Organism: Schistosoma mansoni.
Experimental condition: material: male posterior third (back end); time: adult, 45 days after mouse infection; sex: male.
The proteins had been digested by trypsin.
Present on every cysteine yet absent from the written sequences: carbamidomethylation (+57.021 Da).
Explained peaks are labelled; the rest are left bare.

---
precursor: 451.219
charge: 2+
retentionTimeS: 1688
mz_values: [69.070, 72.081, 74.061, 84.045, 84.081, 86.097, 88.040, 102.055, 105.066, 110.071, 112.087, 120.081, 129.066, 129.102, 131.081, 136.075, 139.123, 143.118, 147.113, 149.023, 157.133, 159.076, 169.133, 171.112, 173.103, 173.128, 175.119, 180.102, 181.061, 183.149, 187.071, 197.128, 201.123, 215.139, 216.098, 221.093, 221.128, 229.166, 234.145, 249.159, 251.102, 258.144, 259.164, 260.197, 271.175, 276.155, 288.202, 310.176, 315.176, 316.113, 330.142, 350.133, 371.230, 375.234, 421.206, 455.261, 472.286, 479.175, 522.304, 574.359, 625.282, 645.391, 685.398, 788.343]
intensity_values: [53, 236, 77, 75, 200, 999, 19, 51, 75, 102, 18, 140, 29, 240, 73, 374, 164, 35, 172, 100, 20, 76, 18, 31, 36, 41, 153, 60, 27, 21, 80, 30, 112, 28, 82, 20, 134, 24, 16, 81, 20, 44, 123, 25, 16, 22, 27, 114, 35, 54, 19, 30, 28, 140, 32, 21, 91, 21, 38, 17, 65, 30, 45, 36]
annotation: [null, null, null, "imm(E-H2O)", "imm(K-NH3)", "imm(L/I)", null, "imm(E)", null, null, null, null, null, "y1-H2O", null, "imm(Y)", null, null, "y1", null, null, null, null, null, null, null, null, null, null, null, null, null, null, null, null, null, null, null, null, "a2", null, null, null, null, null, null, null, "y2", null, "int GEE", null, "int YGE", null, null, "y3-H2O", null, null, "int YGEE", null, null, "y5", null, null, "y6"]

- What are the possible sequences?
  IYGEEYK
P(correct): 0.95